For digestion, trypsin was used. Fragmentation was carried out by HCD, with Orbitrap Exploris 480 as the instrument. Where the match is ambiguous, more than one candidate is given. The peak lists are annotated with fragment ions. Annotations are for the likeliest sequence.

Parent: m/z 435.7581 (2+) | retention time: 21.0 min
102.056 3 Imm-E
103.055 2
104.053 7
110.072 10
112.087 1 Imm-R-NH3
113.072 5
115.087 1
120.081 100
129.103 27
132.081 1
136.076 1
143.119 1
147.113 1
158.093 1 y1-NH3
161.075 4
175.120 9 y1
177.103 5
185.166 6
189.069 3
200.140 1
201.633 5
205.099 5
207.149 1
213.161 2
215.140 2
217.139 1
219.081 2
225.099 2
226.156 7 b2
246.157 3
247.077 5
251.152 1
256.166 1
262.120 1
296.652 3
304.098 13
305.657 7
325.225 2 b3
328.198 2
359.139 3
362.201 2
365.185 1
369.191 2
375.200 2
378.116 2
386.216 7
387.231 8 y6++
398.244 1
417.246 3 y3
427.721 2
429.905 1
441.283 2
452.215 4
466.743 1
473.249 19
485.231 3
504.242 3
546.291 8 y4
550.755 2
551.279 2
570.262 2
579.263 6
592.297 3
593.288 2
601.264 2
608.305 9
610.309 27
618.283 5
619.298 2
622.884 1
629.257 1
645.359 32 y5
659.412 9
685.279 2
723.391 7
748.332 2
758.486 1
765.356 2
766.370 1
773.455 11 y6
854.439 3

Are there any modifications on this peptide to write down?
No, none to report.

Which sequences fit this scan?
PKVEIER [fairly confident]